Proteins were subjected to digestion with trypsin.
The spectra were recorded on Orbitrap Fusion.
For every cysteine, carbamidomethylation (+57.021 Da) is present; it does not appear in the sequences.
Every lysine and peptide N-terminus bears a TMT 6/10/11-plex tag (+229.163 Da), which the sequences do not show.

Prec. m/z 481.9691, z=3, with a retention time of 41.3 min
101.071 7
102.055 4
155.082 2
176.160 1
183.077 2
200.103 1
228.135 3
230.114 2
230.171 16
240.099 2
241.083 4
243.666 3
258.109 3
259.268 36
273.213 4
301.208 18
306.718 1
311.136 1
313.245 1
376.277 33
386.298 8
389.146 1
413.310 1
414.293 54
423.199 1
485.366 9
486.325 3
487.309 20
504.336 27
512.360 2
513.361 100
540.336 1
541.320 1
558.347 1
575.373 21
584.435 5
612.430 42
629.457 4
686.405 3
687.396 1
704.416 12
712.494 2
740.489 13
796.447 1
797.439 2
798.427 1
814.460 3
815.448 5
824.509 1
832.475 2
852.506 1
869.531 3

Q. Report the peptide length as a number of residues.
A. Residues: 9.

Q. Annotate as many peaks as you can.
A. imm(Q) at 101.071; imm(E) at 102.055; int(AQ) at 200.103; int(VQ) at 228.135; int(QE-CO) at 230.114; intact tag at 230.171; int(QE-H2O) at 240.099; int(QE) at 258.109; a1 at 273.213; b1 at 301.208; y1 at 376.277; a2 at 386.298; b2 at 414.293; a3 at 485.366; y2-H2O at 486.325; y2-NH3 at 487.309; y2 at 504.336; b3 at 513.361; y3-NH3 at 558.347; y3 at 575.373; a4 at 584.435; b4 at 612.430; y4-H2O at 686.405; y4-NH3 at 687.396; y4 at 704.416; a5 at 712.494; b5 at 740.489; y5-H2O at 814.460; y5-NH3 at 815.448; y5 at 832.475; b6-NH3 at 852.506; b6 at 869.531

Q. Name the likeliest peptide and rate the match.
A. AIVVQEAQK
Certainty: 99%